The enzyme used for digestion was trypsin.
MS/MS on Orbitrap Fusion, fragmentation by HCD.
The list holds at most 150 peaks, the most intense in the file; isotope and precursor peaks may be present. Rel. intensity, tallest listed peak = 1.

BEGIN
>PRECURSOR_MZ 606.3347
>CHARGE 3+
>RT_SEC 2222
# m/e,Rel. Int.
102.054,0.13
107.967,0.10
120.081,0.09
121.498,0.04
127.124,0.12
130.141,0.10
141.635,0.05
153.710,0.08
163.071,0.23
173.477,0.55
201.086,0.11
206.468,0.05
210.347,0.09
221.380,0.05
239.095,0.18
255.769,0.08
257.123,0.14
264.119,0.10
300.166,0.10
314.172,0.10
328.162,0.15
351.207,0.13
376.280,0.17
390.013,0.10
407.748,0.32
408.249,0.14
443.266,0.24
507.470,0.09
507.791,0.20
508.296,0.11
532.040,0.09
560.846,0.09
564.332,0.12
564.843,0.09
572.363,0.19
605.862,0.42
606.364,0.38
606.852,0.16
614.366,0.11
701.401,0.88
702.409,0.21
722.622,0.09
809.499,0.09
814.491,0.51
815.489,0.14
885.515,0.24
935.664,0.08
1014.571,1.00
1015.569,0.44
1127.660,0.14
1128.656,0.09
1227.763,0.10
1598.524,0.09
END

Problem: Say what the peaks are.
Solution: y2 (163.071), y3 (264.119), b3 (572.363), b4 (701.401), b5 (814.491), b6 (885.515), b7 (1014.571), b8 (1127.660), internal AE (201.086), internal GGAA (257.123), internal ELA (314.172), imm E (102.054), reporter ion (127.124), reporter ion (130.141), b4 13C (702.409), b5 13C (815.489), b7 13C (1015.569), b8 13C (1128.656)

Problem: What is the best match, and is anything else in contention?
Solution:
- [TMT6plex]-ITQELAEIVGGAAATSG (secure)

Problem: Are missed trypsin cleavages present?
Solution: Missed sites: 0.

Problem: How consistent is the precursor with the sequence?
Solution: The error is +2.3 ppm relative to the theoretical m/z of 606.3333.